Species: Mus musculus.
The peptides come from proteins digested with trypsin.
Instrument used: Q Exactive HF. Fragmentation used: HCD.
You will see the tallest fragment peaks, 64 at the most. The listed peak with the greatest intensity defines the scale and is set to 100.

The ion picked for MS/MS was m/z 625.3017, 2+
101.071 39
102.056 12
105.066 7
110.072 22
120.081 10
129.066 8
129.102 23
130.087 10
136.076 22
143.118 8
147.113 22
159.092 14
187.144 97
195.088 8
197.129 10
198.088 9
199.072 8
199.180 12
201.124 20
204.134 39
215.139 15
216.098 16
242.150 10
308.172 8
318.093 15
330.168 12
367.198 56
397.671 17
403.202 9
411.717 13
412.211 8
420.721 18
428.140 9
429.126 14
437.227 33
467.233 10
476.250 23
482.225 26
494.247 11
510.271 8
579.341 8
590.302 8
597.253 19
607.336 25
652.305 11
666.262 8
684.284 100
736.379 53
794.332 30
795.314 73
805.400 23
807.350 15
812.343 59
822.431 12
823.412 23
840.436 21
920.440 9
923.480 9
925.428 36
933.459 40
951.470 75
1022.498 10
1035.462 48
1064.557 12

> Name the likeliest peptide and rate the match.
#1 TIDLCNNPMTK [99%]

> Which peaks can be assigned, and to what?
* 147.113 = y1
* 476.250 = y4
* 590.302 = y5
* 807.350 = y7
* 920.440 = y8
* 1035.462 = y9
* 215.139 = b2
* 330.168 = b3
* 129.102 = y1-H2O
* 130.087 = y1-NH3
* 197.129 = b2-H2O
* 187.144 = a2
Apparently also in the isolation window: WLHGLESQIQSDDYGK (3+, m/z 625.97): y2 204.134, y3 367.198, y4 482.225, y5 597.253, b5 607.336, y6 684.284, b6 736.379, y7 812.343, b7 823.412, y8 925.428, b8 951.470, b9 1064.557